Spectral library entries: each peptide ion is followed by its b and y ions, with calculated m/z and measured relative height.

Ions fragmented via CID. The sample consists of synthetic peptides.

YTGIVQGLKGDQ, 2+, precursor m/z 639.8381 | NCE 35
mass 262.103, ab 20, ann y2
mass 265.118, ab 110, ann b2
mass 309.166, ab 10, ann y6(2+)
mass 319.125, ab 50, ann y3
mass 322.140, ab 90, ann b3
mass 373.196, ab 20, ann y7(2+)
mass 422.730, ab 50, ann y8(2+)
mass 435.224, ab 190, ann b4
mass 447.220, ab 280, ann y4
mass 479.272, ab 20, ann y9(2+)
mass 480.779, ab 20, ann b9(2+)
mass 507.783, ab 120, ann y10(2+)
mass 509.290, ab 90, ann b10(2+)
mass 534.292, ab 230, ann b5
mass 558.306, ab 140, ann y11(2+)
mass 560.304, ab 100, ann y5
mass 566.803, ab 170, ann b11(2+)
mass 617.325, ab 840, ann y6
mass 662.351, ab 160, ann b6
mass 719.372, ab 70, ann b7
mass 745.384, ab 390, ann y7
mass 832.456, ab 180, ann b8
mass 844.452, ab 1000, ann y8
mass 957.536, ab 40, ann y9
mass 960.551, ab 140, ann b9
mass 1014.558, ab 360, ann y10
mass 1017.573, ab 60, ann b10
mass 1115.605, ab 30, ann y11
mass 1132.600, ab 260, ann b11

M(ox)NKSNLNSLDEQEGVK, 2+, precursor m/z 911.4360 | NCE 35
mass 303.203, ab 157, ann y3
mass 390.181, ab 157, ann b3
mass 432.245, ab 143, ann y4
mass 453.211, ab 43, ann b8(2+)
mass 459.232, ab 43, ann y8(2+)
mass 477.213, ab 114, ann b4
mass 560.304, ab 143, ann y5
mass 567.266, ab 43, ann b10(2+)
mass 591.255, ab 114, ann b5
mass 616.312, ab 43, ann y11(2+)
mass 631.788, ab 14, ann b11(2+)
mass 673.333, ab 43, ann y12(2+)
mass 689.346, ab 1000, ann y6
mass 695.817, ab 57, ann b12(2+)
mass 704.340, ab 271, ann b6
mass 716.849, ab 71, ann y13(2+)
mass 760.338, ab 43, ann b13(2+)
mass 780.897, ab 543, ann y14(2+)
mass 788.849, ab 57, ann b14(2+)
mass 804.373, ab 600, ann y7
mass 818.383, ab 186, ann b7
mass 837.918, ab 71, ann y15(2+)
mass 838.383, ab 143, ann b15(2+)
mass 917.457, ab 129, ann y8
mass 1004.490, ab 600, ann y9
mass 1018.499, ab 129, ann b9
mass 1118.532, ab 771, ann y10
mass 1133.526, ab 543, ann b10
mass 1231.616, ab 271, ann y11
mass 1262.568, ab 171, ann b11
mass 1345.659, ab 371, ann y12
mass 1390.627, ab 43, ann b12
mass 1432.691, ab 743, ann y13
mass 1519.669, ab 200, ann b13
mass 1560.786, ab 43, ann y14
mass 1576.691, ab 29, ann b14
mass 1675.759, ab 57, ann b15

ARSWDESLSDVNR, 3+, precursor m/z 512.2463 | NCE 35
mass 175.119, ab 11, ann y1
mass 289.162, ab 65, ann y2
mass 295.648, ab 98, ann y5(2+)
mass 352.190, ab 98, ann y6(2+)
mass 373.167, ab 54, ann b6(2+)
mass 388.230, ab 163, ann y3
mass 395.706, ab 65, ann y7(2+)
mass 416.683, ab 130, ann b7(2+)
mass 460.228, ab 33, ann y8(2+)
mass 473.225, ab 761, ann b8(2+)
mass 503.257, ab 370, ann y4
mass 574.254, ab 196, ann b10(2+)
mass 590.289, ab 1000, ann y5
mass 616.284, ab 54, ann b5
mass 623.789, ab 87, ann b11(2+)
mass 654.297, ab 11, ann y11(2+)
mass 680.810, ab 43, ann b12(2+)
mass 703.373, ab 87, ann y6
mass 745.326, ab 98, ann b6
mass 790.405, ab 33, ann y7
mass 832.358, ab 141, ann b7
mass 945.442, ab 54, ann b8

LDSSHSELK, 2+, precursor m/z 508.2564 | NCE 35
mass 147.113, ab 33, ann y1
mass 229.118, ab 133, ann b2
mass 260.197, ab 433, ann y2
mass 307.169, ab 67, ann y5(2+)
mass 394.201, ab 567, ann y7(2+)
mass 435.204, ab 67, ann b8(2+)
mass 451.714, ab 1000, ann y8(2+)
mass 476.271, ab 333, ann y4
mass 540.241, ab 67, ann b5
mass 613.330, ab 133, ann y5
mass 627.273, ab 67, ann b6
mass 700.362, ab 133, ann y6
mass 756.316, ab 467, ann b7
mass 787.394, ab 367, ann y7
mass 869.400, ab 200, ann b8
mass 902.421, ab 133, ann y8

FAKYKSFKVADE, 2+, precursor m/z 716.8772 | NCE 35
mass 263.087, ab 40, ann y2
mass 334.124, ab 20, ann y3
mass 347.208, ab 50, ann b3
mass 363.203, ab 10, ann b6(2+)
mass 433.193, ab 40, ann y4
mass 462.245, ab 30, ann y8(2+)
mass 500.784, ab 50, ann b8(2+)
mass 510.271, ab 200, ann b4
mass 543.777, ab 30, ann y9(2+)
mass 550.319, ab 120, ann b9(2+)
mass 561.288, ab 70, ann y5
mass 585.837, ab 310, ann b10(2+)
mass 607.824, ab 320, ann y10(2+)
mass 638.366, ab 70, ann b5
mass 643.351, ab 1000, ann b11(2+)
mass 708.356, ab 90, ann y6
mass 725.398, ab 10, ann b6
mass 795.388, ab 200, ann y7
mass 872.466, ab 60, ann b7
mass 923.483, ab 180, ann y8
mass 1000.561, ab 110, ann b8
mass 1086.547, ab 210, ann y9
mass 1099.630, ab 120, ann b9
mass 1170.667, ab 30, ann b10
mass 1214.642, ab 30, ann y10

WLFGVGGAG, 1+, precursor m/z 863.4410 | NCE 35
mass 261.119, ab 10, ann y4
mass 300.171, ab 20, ann b2
mass 360.188, ab 20, ann y5
mass 417.209, ab 180, ann y6
mass 447.239, ab 30, ann b3
mass 504.261, ab 60, ann b4
mass 564.278, ab 500, ann y7
mass 603.329, ab 640, ann b5
mass 660.350, ab 210, ann b6
mass 677.362, ab 30, ann y8
mass 717.372, ab 210, ann b7
mass 788.409, ab 1000, ann b8

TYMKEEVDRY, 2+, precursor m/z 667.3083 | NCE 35
mass 265.118, ab 280, ann b2
mass 338.182, ab 350, ann y2
mass 396.159, ab 80, ann b3
mass 453.209, ab 140, ann y3
mass 469.733, ab 270, ann y7(2+)
mass 524.254, ab 40, ann b4
mass 535.253, ab 910, ann y8(2+)
mass 552.278, ab 270, ann y4
mass 576.771, ab 510, ann b9(2+)
mass 616.784, ab 180, ann y9(2+)
mass 653.296, ab 150, ann b5
mass 681.320, ab 470, ann y5
mass 782.339, ab 100, ann b6
mass 810.363, ab 1000, ann y6
mass 881.407, ab 60, ann b7
mass 938.458, ab 510, ann y7
mass 996.434, ab 190, ann b8
mass 1069.498, ab 360, ann y8

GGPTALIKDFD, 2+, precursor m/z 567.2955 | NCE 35
mass 212.103, ab 10, ann b3
mass 281.113, ab 130, ann y2
mass 313.151, ab 60, ann b4
mass 369.729, ab 110, ann b8(2+)
mass 375.705, ab 20, ann y6(2+)
mass 384.188, ab 360, ann b5
mass 396.140, ab 70, ann y3
mass 427.243, ab 30, ann b9(2+)
mass 461.748, ab 90, ann y8(2+)
mass 497.272, ab 520, ann b6
mass 500.777, ab 530, ann b10(2+)
mass 510.274, ab 540, ann y9(2+)
mass 524.235, ab 780, ann y4
mass 538.785, ab 680, ann y10(2+)
mass 610.356, ab 600, ann b7
mass 637.319, ab 780, ann y5
mass 738.451, ab 170, ann b8
mass 750.403, ab 1000, ann y6
mass 821.440, ab 290, ann y7
mass 853.478, ab 280, ann b9
mass 922.488, ab 340, ann y8
mass 1000.546, ab 240, ann b10
mass 1019.541, ab 10, ann y9

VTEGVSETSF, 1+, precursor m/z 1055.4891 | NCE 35
mass 387.187, ab 95, ann b4
mass 483.209, ab 41, ann y4
mass 486.256, ab 230, ann b5
mass 570.241, ab 284, ann y5
mass 573.288, ab 122, ann b6
mass 669.309, ab 54, ann y6
mass 702.330, ab 541, ann b7
mass 726.330, ab 392, ann y7
mass 803.378, ab 824, ann b8
mass 855.373, ab 676, ann y8
mass 890.410, ab 1000, ann b9
mass 956.421, ab 68, ann y9